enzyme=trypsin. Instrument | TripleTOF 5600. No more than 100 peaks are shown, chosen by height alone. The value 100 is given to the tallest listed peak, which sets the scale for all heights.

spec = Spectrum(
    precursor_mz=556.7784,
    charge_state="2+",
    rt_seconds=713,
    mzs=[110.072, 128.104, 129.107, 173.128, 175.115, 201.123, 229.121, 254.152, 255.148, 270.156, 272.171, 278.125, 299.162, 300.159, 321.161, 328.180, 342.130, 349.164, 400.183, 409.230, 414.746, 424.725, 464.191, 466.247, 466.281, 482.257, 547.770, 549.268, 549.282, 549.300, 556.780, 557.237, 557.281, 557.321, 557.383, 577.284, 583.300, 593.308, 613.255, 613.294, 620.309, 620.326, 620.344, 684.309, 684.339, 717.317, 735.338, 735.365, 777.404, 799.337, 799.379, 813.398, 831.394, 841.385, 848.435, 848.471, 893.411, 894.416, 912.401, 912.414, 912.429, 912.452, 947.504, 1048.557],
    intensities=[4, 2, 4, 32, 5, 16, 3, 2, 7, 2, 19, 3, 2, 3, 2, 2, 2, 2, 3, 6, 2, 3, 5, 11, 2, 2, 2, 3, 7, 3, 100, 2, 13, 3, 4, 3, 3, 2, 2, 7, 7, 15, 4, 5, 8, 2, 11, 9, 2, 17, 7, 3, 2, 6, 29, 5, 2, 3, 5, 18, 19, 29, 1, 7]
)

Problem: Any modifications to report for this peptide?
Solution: Yes. Mods: oxidation on M6.

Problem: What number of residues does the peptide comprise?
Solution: Residue count: 10.

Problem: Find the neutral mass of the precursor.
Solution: The m/z less the proton mass (1.00728), all multiplied by 2, is 1111.542 Da.

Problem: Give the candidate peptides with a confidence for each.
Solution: TVLDAM(ox)GHPR, probability 99%

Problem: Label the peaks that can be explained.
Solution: 110.072: immonium H; 173.128: a2; 175.115: y1; 201.123: b2; 255.148: y2-17; 272.171: y2; 400.183: y7^2+; 409.230: y3; 466.247: y4; 482.257: b5-18; 547.770: precursor-18^2+; 556.780: precursor^2+; 557.281: precursor^2+ isotope; 613.294: y5; 620.326: y6-64; 684.309: y6; 799.337: y7; 841.385: b8; 848.435: y8-64; 894.416: y8-18; 912.429: y8; 947.504: y9-64

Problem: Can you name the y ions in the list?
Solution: y1, y2, y3, y4, y5, y6, y7 and y8.